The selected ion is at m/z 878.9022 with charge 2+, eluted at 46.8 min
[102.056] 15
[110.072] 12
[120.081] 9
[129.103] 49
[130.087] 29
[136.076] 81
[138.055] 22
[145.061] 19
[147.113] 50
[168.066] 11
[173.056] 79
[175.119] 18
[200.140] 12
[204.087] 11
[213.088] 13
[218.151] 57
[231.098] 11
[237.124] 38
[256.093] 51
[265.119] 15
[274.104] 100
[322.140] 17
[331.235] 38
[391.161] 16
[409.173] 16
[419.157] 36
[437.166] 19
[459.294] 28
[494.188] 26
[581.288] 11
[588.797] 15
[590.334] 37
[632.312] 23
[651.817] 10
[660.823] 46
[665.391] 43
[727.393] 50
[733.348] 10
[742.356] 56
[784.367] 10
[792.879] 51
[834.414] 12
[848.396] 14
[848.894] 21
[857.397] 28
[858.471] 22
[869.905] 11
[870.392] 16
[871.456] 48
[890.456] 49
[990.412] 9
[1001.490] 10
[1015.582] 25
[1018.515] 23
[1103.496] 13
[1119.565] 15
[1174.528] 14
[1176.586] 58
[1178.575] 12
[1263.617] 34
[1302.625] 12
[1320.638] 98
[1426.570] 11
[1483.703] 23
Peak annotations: y1 = 147.113, y2 = 218.151, y3 = 331.235, y4 = 459.294, y5 = 590.334, y6 = 727.393, y7 = 890.456, y8 = 1018.515, y9 = 1119.565, y10 = 1176.586, y10++ = 588.797, y11 = 1263.617, y11++ = 632.312, y12 = 1320.638, y12++ = 660.823, y13 = 1483.703, y13++ = 742.356, y14++ = 792.879, b1 = 173.056, b2 = 274.104, b3 = 437.166, b4 = 494.188, b12 = 1426.570, y1-H2O = 129.103, y1-NH3 = 130.087, y2-H2O = 200.140, y8-NH3 = 1001.490, y12-H2O = 1302.625, y12-H2O++ = 651.817, y13-H2O++ = 733.348, y14-NH3++ = 784.367, b2-H2O = 256.093, b3-H2O = 419.157, a1 = 145.061, a3 = 409.173, precursor-H2O++ = 869.905, precursor-NH3++ = 870.392, TY-CO internal = 237.124, TY internal = 265.119, TYG internal = 322.140, E immonium = 102.056, H immonium = 110.072, Y immonium = 136.076
Best hit: (+43.01)-ETYGSGTQYHMQLAK
How sure: confident, 99%
Mods: carbamylation on the N-terminus
Calculated monoisotopic mass: 1755.7886 Da
Matched intensity: 79%
Backbone bonds with an ion: 14 of 14
Protein: Vacuolar protein-sorting-associated protein 36 (VPS36, Q86VN1)
Location: 233-247
Stretches of unproven order: none

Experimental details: The specimen is from Homo sapiens. Conditions of this sample: material: bladder tissue; method: LC-MS/MS, Q Exactive HF. For digestion, trypsin was used. Ion dissociation was performed by HCD.